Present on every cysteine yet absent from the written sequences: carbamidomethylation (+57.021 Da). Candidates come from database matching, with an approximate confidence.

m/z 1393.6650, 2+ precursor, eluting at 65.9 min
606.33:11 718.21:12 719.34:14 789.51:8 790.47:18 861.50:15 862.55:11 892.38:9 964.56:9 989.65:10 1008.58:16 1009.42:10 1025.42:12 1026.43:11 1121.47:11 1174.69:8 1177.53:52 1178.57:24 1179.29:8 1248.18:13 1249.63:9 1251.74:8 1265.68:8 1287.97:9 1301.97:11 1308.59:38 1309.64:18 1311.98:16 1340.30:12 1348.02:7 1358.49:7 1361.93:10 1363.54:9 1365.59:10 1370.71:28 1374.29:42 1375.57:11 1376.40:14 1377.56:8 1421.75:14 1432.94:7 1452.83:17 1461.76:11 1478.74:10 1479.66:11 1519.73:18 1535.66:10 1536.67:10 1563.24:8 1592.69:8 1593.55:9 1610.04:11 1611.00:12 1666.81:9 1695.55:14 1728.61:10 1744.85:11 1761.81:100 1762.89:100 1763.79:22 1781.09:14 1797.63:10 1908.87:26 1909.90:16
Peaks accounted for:
606.33 y5
719.34 y6 +I
790.47 y7 +A
861.50 y8 +A
1177.53 y11 +GMQ
1308.59 y12 +M
1421.75 y13 +L
1535.66 y14 +N
1761.81 y16 +PE
1908.87 y17 +F
718.21 b6
1025.42 b8 +CF
1365.59 b11 +PEN
1478.74 b12 +L
1666.81 b14 +MG
1592.69 b13-NH3
862.55 y8 13C
1178.57 y11 13C
1309.64 y12 13C
1479.66 b12 13C
1536.67 y14 13C
1593.55 b13-NH3 13C
1762.89 y16 13C
1909.90 y17 13C
Proposed peptide: VLLDNYCFPENLMGMQAAIEQAMK 0.99
Modified residues: only the fixed ones | Elemental formula: C121H192N30O37S4 | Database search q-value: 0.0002 | Species: Rattus norvegicus | Measured neutral mass: 2785.315 Da | Residues whose order the peaks leave open: V1-Y6, P9-E10, M15-Q16, E20-K24

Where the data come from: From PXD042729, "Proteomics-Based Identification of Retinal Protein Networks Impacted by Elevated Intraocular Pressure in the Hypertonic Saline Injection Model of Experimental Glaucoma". The sample was obtained from Rattus norvegicus. Experimental condition: strain: Brown Norway; material: retina. Digested with trypsin. Instrument used: LTQ Orbitrap Velos. Fragment tolerance: 0.5 m/z.